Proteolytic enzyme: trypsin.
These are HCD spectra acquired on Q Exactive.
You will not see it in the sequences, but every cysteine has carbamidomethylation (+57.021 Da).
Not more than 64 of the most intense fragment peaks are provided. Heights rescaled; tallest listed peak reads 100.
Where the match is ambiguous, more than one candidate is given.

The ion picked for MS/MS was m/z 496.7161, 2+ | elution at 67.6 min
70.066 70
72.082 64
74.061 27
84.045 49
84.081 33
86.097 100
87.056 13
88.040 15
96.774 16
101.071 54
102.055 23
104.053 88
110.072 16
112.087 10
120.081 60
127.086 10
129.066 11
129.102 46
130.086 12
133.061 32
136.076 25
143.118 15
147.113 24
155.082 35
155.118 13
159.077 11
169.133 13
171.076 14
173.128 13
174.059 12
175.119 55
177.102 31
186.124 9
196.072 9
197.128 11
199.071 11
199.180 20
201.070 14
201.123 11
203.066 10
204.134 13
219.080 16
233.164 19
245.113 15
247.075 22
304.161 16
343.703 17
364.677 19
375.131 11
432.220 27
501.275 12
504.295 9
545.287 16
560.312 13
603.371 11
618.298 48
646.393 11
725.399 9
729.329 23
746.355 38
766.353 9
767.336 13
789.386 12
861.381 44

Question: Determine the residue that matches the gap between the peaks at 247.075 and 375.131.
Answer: The match is glutamine (Q): gap 128.056, residue mass 128.059.

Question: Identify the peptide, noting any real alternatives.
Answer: MDQWQER - 99%

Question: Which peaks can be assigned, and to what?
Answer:
* 84.045 = immonium E-18
* 88.040 = immonium D
* 101.071 = immonium Q
* 102.055 = immonium E
* 104.053 = immonium M
* 112.087 = immonium R-17
* 175.119 = y1
* 219.080 = a2
* 247.075 = b2
* 304.161 = y2
* 364.677 = y5-18^2
* 375.131 = b3
* 432.220 = y3
* 618.298 = y4
* 729.329 = y5-17
* 746.355 = y5
* 861.381 = y6

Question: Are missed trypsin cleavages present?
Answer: No, none.

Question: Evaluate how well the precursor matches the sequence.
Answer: Error -0.5 ppm vs. calculated m/z 496.7164.